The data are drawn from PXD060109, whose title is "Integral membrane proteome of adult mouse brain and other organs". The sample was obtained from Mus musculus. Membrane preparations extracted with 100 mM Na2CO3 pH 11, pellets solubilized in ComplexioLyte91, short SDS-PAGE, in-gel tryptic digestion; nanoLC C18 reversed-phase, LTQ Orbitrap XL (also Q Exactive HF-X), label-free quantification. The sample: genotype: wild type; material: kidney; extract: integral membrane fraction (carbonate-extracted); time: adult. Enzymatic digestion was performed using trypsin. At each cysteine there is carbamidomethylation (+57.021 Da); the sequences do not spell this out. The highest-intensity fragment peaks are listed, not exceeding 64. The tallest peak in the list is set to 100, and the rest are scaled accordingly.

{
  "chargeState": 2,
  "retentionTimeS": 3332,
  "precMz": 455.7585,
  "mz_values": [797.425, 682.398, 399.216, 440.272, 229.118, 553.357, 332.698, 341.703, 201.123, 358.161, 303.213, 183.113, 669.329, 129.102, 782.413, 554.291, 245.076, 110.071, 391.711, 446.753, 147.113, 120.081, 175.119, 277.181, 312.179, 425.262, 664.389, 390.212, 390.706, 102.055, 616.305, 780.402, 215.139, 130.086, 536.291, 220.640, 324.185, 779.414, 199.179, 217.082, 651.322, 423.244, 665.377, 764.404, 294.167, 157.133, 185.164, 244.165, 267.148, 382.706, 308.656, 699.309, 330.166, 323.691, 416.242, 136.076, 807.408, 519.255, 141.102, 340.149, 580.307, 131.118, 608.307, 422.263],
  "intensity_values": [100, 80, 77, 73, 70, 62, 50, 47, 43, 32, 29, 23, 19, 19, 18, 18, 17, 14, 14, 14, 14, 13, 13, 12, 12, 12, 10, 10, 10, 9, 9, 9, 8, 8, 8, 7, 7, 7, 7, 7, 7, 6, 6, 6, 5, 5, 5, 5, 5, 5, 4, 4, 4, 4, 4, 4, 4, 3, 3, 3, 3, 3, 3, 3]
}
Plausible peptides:
1. LDEHIRK 0.75
Marked peaks: 102.055 is immonium E, 110.071 is immonium H, 129.102 is y1-18, 130.086 is y1-17, 147.113 is y1, 201.123 is a2, 217.082 is int(DE-28), 229.118 is b2, 245.076 is int(DE), 277.181 is y4(2+), 303.213 is y2, 330.166 is a3, 332.698 is y5-18(2+), 340.149 is b3-18, 341.703 is y5(2+), 358.161 is b3, 382.706 is b6(2+), 390.212 is y6-18(2+), 390.706 is y6-17(2+), 399.216 is y6(2+), 446.753 is parent-18(2+), 536.291 is int(EHIR), 553.357 is y4, 580.307 is a5, 608.307 is b5, 664.389 is y5-18, 665.377 is y5-17, 682.398 is y5, 764.404 is b6, 779.414 is y6-18, 780.402 is y6-17, 797.425 is y6